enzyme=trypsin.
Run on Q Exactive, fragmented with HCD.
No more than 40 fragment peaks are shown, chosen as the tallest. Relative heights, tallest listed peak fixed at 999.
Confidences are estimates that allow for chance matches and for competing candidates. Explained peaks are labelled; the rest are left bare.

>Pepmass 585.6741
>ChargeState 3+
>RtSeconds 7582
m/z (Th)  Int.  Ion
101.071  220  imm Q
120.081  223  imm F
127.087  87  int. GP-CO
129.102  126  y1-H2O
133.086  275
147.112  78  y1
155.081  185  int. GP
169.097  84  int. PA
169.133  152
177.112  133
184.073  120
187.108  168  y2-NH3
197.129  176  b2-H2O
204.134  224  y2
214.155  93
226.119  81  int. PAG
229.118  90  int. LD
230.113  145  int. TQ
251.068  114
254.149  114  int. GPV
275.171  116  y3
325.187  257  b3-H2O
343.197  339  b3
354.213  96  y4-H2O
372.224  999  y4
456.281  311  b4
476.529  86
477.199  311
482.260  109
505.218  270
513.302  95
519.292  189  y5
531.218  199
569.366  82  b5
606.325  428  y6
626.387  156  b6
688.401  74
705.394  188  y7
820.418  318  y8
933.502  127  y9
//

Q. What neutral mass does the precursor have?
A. Take the m/z, subtract 1.00728, multiply what remains by 3, and you get 1754.000 Da.

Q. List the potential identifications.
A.
* ITQIIGPVLDVSFPAGK - 99%

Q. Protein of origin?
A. ATP synthase subunit beta, chloroplastic (atpB, P32978), residues 13 to 29.

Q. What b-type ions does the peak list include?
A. b3, b4, b5 and b6.

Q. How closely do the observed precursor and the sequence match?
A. m/z calculated: 585.6732. Resulting error: +1.5 ppm.

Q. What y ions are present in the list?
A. y1, y2, y3, y4, y5, y6, y7, y8 and y9.